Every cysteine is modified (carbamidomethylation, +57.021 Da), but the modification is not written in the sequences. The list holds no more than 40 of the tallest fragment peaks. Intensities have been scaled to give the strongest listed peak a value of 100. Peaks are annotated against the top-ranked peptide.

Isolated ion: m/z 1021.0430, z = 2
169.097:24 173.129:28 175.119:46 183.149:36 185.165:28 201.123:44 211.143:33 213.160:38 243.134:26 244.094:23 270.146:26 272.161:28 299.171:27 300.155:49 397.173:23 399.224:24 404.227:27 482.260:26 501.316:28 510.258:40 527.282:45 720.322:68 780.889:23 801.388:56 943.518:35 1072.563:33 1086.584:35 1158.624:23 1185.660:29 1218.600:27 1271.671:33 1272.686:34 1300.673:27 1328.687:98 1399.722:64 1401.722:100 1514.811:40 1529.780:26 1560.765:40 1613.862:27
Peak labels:
272.161,a3
300.155,b3
397.173,b4-NH3
399.224,internal GELV
510.258,b5-NH3
527.282,b5
943.518,y9
1072.563,y10
1300.673,y12
1401.722,y13
1514.811,y14
Match: GLENLITDLEANNGELVVK, fairly high, 90%
Calculated monoisotopic mass: 2040.0739 Da
Mass error: -1.2 ppm
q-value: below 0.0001
Protein: Poly(3-hydroxyalkanoate) polymerase (phaC, Q5LTW8)
Position in protein: 193-211
Protein's organism: Ruegeria pomeroyi
Neutral mass: 2040.071 Da
Order not fixed by the main ion series: G1-E3, N4-L5, D8-L9, A11-K19

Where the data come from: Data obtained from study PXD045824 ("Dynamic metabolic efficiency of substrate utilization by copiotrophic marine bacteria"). Species listed for the study: Alteromonas macleodii and Ruegeria pomeroyi DSS-3. Sample details: strain: DSS-3; material: cells; medium: glucose + acetate. Protease for the digest: trypsin. Run on Orbitrap Fusion.